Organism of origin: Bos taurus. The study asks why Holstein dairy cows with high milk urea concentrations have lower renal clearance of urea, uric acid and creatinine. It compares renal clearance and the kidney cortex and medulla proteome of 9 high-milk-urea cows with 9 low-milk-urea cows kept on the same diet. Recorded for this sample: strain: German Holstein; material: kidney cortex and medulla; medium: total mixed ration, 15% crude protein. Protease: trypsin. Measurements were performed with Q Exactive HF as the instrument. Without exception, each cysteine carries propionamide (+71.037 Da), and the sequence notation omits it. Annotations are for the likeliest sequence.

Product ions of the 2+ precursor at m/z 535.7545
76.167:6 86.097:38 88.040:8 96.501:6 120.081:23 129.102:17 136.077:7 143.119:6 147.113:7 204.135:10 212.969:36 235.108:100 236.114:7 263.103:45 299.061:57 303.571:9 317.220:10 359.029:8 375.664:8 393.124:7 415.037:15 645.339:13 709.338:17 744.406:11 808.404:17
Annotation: 147.113 is y1 +K, 204.135 is y2 +G, 317.220 is y3 +L, 709.338 is y6 +NMM[Oxidation], 808.404 is y7 +V, 263.103 is b2 +DF, 129.102 is y1-H2O, 645.339 is y6-CH4SO, 744.406 is y7-CH4SO, 88.040 is a1, 235.108 is a2, 393.124 is internal NMM[Oxidation], 86.097 is immonium L/I, 120.081 is immonium F
Peptide candidates:
  DFVNMM[Oxidation]LGK | 50%
  DFVNM[Oxidation]MLGK | 50%
The fragments leave the site open.
Organism: Bos taurus
Neutral mass: 1069.494 Da